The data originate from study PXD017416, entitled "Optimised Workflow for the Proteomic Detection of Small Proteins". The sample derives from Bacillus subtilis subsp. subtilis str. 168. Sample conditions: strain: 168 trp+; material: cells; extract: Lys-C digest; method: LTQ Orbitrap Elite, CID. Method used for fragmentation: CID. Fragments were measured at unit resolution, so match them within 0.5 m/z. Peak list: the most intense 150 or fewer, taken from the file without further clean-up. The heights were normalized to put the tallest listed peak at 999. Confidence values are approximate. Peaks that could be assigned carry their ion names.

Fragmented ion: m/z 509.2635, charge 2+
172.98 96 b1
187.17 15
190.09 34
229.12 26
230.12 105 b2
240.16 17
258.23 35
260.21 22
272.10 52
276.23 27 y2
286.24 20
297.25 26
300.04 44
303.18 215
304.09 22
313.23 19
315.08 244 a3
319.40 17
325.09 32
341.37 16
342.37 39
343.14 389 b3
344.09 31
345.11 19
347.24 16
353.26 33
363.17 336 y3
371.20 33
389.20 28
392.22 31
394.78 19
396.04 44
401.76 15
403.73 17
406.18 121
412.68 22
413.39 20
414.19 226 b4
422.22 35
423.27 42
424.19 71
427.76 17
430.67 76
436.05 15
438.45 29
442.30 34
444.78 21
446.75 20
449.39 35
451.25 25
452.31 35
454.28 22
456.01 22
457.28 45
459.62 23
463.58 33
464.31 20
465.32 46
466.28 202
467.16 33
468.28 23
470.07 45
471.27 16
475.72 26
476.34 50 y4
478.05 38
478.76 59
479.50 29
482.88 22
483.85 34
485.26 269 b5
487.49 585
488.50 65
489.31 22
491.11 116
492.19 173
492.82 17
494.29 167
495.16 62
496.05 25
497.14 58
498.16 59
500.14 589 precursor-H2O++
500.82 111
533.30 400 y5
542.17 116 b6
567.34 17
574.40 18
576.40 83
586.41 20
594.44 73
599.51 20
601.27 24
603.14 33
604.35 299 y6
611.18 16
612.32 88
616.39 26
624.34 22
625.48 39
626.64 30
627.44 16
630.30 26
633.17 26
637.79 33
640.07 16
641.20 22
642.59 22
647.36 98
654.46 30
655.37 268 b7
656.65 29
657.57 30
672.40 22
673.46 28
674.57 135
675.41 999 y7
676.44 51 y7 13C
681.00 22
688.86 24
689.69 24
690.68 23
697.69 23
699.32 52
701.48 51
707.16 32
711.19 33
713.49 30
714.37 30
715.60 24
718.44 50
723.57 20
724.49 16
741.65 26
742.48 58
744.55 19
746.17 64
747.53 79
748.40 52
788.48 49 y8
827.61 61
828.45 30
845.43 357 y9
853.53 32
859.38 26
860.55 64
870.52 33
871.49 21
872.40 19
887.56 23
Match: [+43.0058]-EGIAAGLSEK
Certainty: probable, 90%
Also possible: n/a
Modifications: carbamylation on the N-terminus | Formula: C42H72N12O17 | Intensity explained: 45% | Organism: Bacillus subtilis | Measured neutral mass: 1016.512 Da